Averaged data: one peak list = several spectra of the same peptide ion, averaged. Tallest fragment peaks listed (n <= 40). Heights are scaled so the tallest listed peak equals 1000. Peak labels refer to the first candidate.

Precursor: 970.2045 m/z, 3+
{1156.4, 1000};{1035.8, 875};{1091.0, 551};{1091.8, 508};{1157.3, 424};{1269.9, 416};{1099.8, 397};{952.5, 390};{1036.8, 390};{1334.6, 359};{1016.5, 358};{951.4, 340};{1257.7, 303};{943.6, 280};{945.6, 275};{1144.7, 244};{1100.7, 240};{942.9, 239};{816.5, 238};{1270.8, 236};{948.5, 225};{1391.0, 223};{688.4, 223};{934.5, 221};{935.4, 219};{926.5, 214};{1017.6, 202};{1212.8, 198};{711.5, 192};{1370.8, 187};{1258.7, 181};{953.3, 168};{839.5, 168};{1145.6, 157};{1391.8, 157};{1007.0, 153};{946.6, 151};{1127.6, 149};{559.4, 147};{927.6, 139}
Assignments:
ion	m/z
y(5)	559.4
y(6)	688.4
y(7)	816.5
y(8)	945.6
y(9)	1016.5
y(10)	1144.7
y(11)	1257.7
y(12)	1370.8
y(18)++	1007.0
y(19)++	1035.8
y(20)++	1099.8
y(21)++	1156.4
y(22)++	1212.8
y(23)++	1269.9
y(24)++	1334.6
y(25)++	1391.0
b(7)	839.5
y(10)-NH3	1127.6
b(6) or b(13)-H2O++	711.5
y(8) 13C	946.6
y(9) 13C	1017.6
y(10) 13C	1145.6
y(11) 13C	1258.7
Assignment: KLENLLQGGEVEEVILQAEKELSLAR [0.99]
PTMs: none | Matched intensity: 58% | Bond coverage: 16 of 25 | Source protein: NADH dehydrogenase [ubiquinone] 1 alpha subcomplex subunit 5 (Ndufa5, Q63362) | Protein positions: 67-92 | Residues the ladder does not order: G9-V14, L22-R26

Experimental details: The analysed material came from Rattus norvegicus. These are CID spectra. Fragment masses are of low resolution, good to about 0.5 m/z.